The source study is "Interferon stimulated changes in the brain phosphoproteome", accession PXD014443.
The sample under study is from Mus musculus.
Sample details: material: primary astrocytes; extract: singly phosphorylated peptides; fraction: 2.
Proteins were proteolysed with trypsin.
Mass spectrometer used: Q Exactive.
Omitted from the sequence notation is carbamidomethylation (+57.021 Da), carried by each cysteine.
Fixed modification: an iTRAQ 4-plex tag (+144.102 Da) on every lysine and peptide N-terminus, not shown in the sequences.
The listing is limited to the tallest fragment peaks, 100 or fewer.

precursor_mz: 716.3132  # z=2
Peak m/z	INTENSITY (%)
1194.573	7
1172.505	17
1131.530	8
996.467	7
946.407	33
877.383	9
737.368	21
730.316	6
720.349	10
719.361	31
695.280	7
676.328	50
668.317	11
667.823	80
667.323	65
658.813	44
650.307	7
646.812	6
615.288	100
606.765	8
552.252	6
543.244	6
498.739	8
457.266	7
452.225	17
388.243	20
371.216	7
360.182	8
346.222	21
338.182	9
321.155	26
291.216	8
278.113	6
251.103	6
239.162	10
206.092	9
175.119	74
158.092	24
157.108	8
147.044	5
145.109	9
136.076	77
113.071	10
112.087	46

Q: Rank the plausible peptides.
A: SRS(ph)FDYNYR
ID confidence: secure

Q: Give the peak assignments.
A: y1 (175.119) | y2 (338.182) | y3 (452.225) | y4 (615.288) | y5 (730.316) | y6 (877.383) | b2 (388.243) | y1-H2O (157.108) | y1-NH3 (158.092) | y2-NH3 (321.155) | y7-H3PO4 (946.407) | b2-NH3 (371.216) | b3-H3PO4 (457.266) | b5-H3PO4 (719.361) | b5-H3PO4²⁺ (360.182) | b7-H3PO4 (996.467) | b7-H3PO4²⁺ (498.739) | p-H3PO4²⁺ (667.323) | YN internal (278.113) | imm(R-NH3) (112.087) | imm(Y) (136.076) | cleaved tag (145.109) | p-H3PO4²⁺ M+1 (667.823)

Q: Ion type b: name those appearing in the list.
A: b2.

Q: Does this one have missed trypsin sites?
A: 1, located after R2.

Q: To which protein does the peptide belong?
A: Serine/arginine-rich splicing factor 10 (Srsf10, Q9R0U0), residues 131 to 139.

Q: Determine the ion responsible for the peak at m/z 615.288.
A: m/z: 615.288 | Ion: y4 | Description: the last 4 residues (YNYR), charge 1+